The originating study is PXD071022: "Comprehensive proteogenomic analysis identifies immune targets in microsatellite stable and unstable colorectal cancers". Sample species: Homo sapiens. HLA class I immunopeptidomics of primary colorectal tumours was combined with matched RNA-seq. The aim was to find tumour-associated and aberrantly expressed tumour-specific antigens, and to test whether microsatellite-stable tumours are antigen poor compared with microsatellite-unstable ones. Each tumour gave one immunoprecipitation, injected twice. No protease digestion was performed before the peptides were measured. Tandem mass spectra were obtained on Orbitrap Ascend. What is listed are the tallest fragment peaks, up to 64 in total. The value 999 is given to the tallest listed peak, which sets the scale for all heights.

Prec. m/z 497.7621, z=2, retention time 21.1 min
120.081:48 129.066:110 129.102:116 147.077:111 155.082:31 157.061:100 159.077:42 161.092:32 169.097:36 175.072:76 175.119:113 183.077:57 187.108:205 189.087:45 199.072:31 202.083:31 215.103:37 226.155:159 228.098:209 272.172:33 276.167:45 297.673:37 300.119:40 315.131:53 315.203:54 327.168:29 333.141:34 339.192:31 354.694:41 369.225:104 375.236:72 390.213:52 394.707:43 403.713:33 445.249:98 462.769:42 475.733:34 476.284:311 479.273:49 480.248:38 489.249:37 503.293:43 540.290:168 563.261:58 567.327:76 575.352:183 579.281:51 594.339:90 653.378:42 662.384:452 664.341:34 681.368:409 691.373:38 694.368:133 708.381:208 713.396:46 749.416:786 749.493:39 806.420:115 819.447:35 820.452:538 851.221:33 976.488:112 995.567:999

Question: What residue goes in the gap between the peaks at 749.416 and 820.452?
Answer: For a gap of 71.036, the match is alanine (A), with residue mass 71.037.

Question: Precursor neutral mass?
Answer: Multiplying (m/z − 1.00728) by 2 gives a neutral mass of 993.510 Da.

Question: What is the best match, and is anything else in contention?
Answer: SSASSVTVTR (confidence 99%)

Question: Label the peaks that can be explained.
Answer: y1 = 175.119; y2 = 276.167; y3 = 375.236; y4 = 476.284; y5 = 575.352; y6 = 662.384; y7 = 749.416; y8 = 820.452; b2 = 175.072; b4 = 333.141; b2-H2O = 157.061; b3-H2O = 228.098; b4-H2O = 315.131; a2 = 147.077; parent-NH3++ = 489.249; internal SA = 159.077; internal SV-H2O = 169.097; internal SV = 187.108